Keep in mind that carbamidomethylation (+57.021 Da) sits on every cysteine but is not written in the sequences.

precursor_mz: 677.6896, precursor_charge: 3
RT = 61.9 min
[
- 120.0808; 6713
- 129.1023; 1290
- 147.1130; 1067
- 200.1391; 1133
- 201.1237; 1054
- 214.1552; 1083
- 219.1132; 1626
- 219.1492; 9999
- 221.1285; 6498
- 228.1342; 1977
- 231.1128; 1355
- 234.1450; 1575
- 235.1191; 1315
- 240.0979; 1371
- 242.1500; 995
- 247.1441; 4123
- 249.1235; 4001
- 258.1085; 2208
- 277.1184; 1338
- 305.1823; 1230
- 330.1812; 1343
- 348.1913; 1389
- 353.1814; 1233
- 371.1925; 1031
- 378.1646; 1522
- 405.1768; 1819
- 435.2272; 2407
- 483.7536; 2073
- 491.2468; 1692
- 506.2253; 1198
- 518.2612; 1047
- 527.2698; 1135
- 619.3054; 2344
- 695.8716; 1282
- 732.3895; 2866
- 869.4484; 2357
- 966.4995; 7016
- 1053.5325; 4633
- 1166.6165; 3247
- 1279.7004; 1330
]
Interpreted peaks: 147.1130 -> y(1); 234.1450 -> y(2); 305.1823 -> y(3); 491.2468 -> y(5); 619.3054 -> y(6); 732.3895 -> y(7); 869.4484 -> y(8); 435.2272 -> y(8)++; 966.4995 -> y(9); 483.7536 -> y(9)++; 1053.5325 -> y(10); 527.2698 -> y(10)++; 1166.6165 -> y(11); 1279.7004 -> y(12); 247.1441 -> b(2); 348.1913 -> b(3); 129.1023 -> y(1)-H2O; 518.2612 -> y(10)-H2O++; 695.8716 -> y(13)-NH3++; 330.1812 -> b(3)-H2O; 219.1492 -> a(2); 201.1237 -> internal-LS; 214.1552 -> internal-QL-CO; 221.1285 -> internal-FT-CO; 231.1128 -> internal-FT-H2O; 235.1191 -> internal-PH; 240.0979 -> internal-EQ-H2O; 242.1500 -> internal-QL; 249.1235 -> internal-FT; 258.1085 -> internal-EQ; 277.1184 -> internal-FE; 353.1814 -> internal-EQL-H2O; 371.1925 -> internal-EQL; 378.1646 -> internal-TFE; 405.1768 -> internal-FEQ; 506.2253 -> internal-TFEQ; 120.0808 -> imm F
Candidates, best first:
#1 VFTFEQLLSPHLQGEASK	0.99
Precursor mass error: -0.2 ppm; Explained intensity: 95%; Taxon: Homo sapiens; Stretches of unproven order: V1-F2, F4-Q6, G14-E15

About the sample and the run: Species of origin: Homo sapiens. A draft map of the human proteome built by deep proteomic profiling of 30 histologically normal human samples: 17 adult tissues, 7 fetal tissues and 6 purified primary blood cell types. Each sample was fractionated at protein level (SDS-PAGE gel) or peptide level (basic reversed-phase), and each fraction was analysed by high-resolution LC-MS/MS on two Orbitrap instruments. Fragmentation technique: HCD.